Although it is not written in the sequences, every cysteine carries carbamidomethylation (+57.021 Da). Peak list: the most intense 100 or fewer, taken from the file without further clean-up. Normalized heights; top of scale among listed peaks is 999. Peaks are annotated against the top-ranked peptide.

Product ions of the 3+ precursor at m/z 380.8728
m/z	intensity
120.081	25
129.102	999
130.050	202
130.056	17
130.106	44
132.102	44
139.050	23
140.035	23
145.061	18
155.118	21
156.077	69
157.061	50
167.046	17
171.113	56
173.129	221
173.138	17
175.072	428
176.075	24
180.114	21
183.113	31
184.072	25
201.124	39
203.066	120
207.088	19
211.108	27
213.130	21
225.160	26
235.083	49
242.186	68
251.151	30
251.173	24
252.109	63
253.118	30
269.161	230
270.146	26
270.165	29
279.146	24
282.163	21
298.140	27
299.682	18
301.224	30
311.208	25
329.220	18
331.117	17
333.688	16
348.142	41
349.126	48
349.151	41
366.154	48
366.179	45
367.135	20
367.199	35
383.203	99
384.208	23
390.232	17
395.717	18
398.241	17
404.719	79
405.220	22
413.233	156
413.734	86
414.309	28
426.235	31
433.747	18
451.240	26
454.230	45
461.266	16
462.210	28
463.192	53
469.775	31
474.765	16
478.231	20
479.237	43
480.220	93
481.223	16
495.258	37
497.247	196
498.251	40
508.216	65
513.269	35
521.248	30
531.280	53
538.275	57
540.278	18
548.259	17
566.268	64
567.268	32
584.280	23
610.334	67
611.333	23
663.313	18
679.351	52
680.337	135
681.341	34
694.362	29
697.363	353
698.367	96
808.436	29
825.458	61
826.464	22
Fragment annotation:
mz,ion
132.102,y1
173.129,internal-SL-CO
175.072,a2
176.075,a2 isotope
183.113,internal-SL-H2O
201.124,internal-SL
203.066,b2
242.186,internal-LK
251.151,y2-H2O
252.109,internal-NH
269.161,y2
270.165,y2 isotope
298.140,b3-H2O
311.208,internal-SLK-H2O
329.220,internal-SLK
366.154,internal-NNH
366.179,y3-NH3
383.203,y3
384.208,y3 isotope
404.719,y7-NH3^2
405.220,y7-NH3^2 isotope
413.233,y7^2
413.734,y7^2 isotope
426.235,b4-H2O
461.266,y8-NH3^2
469.775,y8^2
479.237,y4-H2O
480.220,y4-NH3
481.223,y4-NH3 isotope
497.247,y4
498.251,y4 isotope
513.269,b5-H2O
531.280,b5
610.334,y5
611.333,y5 isotope
679.351,y6-H2O
680.337,y6-NH3
681.341,y6-NH3 isotope
697.363,y6
698.367,y6 isotope
808.436,y7-NH3
825.458,y7
826.464,y7 isotope
Likeliest peptide: DSLKSLNNHL [99%]
Modifications: none; Precursor error: +2.7 ppm; Explained intensity: 54%; Bonds covered: 8 of 9; Order not shown by the fragments: D1-S2

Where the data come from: Digestion was done with Asp-N. Fragmentation by HCD; spectra measured on Orbitrap Exploris 480.